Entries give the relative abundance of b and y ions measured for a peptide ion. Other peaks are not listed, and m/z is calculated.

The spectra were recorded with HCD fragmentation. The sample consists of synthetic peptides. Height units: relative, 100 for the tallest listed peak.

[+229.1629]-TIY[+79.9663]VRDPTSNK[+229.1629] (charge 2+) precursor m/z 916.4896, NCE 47
331.218 [100%] b1
376.276 [51%] y1
444.302 [73%] b2
490.319 [14%] y2
577.351 [14%] y3
678.398 [6%] y4
687.332 [27%] b3
775.451 [40%] y5
786.400 [9%] b4
1057.528 [5%] b6

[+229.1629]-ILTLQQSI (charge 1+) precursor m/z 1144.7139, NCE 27
219.134 [1%] y2
343.254 [40%] b1
347.193 [4%] y3
456.338 [54%] b2
475.251 [4%] y4
557.386 [68%] b3
588.335 [2%] y5
670.470 [87%] b4
689.383 [2%] y6
798.529 [100%] b5
802.467 [10%] y7
926.587 [89%] b6
1013.619 [51%] b7

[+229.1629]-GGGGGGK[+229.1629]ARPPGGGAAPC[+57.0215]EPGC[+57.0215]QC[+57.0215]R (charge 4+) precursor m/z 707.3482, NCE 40
175.119 [10%] y1
335.150 [7%] y2
386.237 [4%] b9+++
389.160 [18%] y6++
463.208 [6%] y3
465.282 [7%] b7++
500.801 [5%] b8++
507.960 [5%] b14+++
531.639 [20%] b15+++
555.318 [25%] b16+++
578.851 [5%] b9++
582.223 [8%] y9++
587.669 [5%] b17+++
623.239 [5%] y4
641.012 [16%] b18+++
680.260 [17%] y5
684.027 [17%] b19+++
761.436 [7%] b14++
777.313 [100%] y6
796.955 [29%] b15++
832.473 [37%] b16++
906.356 [16%] y7
1066.386 [18%] y8
1163.439 [34%] y9

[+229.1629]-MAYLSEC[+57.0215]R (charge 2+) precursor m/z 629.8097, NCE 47
175.119 [73%] y1
335.150 [87%] y2
361.211 [75%] b1
432.248 [100%] b2
464.192 [5%] y3
551.224 [6%] y4
595.311 [59%] b3
664.308 [5%] y5
708.395 [14%] b4
795.427 [6%] b5
827.372 [4%] y6
898.409 [6%] y7
924.470 [1%] b6

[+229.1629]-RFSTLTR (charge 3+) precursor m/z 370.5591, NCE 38
175.119 [100%] y1
193.639 [28%] b1++
267.173 [13%] b2++
276.167 [60%] y2
310.690 [6%] b3++
361.213 [26%] b4++
386.271 [6%] b1
389.251 [58%] y3
417.755 [12%] b5++
490.298 [31%] y4
577.330 [26%] y5
721.419 [4%] b4
724.399 [18%] y6